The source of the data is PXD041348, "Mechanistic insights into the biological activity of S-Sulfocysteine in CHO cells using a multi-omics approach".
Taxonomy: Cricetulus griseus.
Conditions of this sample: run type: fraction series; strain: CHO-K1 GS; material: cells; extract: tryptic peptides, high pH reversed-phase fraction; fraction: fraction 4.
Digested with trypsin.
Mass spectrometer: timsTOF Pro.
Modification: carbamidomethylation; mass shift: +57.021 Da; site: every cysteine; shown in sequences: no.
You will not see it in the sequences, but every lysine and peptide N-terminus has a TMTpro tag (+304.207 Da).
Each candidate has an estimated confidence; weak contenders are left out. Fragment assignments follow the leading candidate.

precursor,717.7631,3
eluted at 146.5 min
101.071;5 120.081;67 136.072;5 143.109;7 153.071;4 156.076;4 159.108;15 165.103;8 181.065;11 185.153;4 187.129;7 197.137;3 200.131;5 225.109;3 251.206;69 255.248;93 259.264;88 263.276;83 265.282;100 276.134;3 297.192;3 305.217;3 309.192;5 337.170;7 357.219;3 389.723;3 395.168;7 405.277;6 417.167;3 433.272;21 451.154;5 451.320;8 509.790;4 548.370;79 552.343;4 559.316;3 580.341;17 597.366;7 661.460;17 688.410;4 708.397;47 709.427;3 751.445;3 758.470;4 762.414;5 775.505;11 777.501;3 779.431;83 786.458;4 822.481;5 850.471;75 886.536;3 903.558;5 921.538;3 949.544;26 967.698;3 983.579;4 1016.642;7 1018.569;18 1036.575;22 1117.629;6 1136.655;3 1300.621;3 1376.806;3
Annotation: y1+ +K = 451.32 | y2+ +P = 548.37 | y3+ +L = 661.46 | y4+ +N = 775.51 | y5+ +Q = 903.56 | y6+ +I = 1016.64 | b1+ +Q = 433.27 | b2+ +F = 580.34 | b3+ +Q = 708.40 | b4+ +A = 779.43 | b5+ +A = 850.47 | b6+ +V = 949.54 | b7+ +S = 1036.58 | b10+ +VIQ = 1376.81 | y4-NH3+ = 758.47 | y5-NH3+ = 886.54 | b4-NH3+ = 762.41 | b7-H2O+ = 1018.57 | b8-H2O+ = 1117.63 | a1+ = 405.28 | a2+ = 552.34 | a4+ = 751.45 | a5+ = 822.48 | FQ internal = 276.13 | immonium Q = 101.07 | immonium F = 120.08 | intact tag = 305.22
Candidate: QFQAAVSVIQNLPK
Probability correct: 99%
Alternative assignments: -
Elemental formula: C86[13C]14H165N21[15N]4O26
Error: -1.6 ppm
Bonds covered: 13 of 13